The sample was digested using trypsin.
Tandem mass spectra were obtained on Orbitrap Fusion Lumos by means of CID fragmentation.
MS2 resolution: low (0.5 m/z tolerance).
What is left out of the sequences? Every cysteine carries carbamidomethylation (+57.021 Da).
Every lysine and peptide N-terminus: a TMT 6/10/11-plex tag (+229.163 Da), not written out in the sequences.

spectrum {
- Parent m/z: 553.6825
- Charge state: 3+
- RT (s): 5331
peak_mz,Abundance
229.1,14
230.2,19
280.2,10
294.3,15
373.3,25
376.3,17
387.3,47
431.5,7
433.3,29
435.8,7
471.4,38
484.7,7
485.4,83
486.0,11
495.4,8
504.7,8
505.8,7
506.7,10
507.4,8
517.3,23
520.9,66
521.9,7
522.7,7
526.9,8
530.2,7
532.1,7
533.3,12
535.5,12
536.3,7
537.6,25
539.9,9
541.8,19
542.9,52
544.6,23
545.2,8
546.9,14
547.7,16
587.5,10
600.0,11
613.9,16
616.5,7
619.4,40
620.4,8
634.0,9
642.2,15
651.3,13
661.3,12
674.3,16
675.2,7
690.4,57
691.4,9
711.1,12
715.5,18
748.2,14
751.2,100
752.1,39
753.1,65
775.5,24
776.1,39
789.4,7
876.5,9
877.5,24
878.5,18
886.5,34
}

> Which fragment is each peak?
376.3 [y1+]; 433.3 [y2+]; 619.4 [y3+]; 690.4 [y4+]; 789.4 [y5+]; 886.5 [y6+]; 587.5 [b1+]; 294.3 [b1++]; 387.3 [b2++]; 485.4 [b4++]; 520.9 [b5++]; 613.9 [b6++]; 620.4 [y3+ isotope]; 691.4 [y4+ isotope]

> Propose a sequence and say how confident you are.
- KWPVAWGK - high, 99%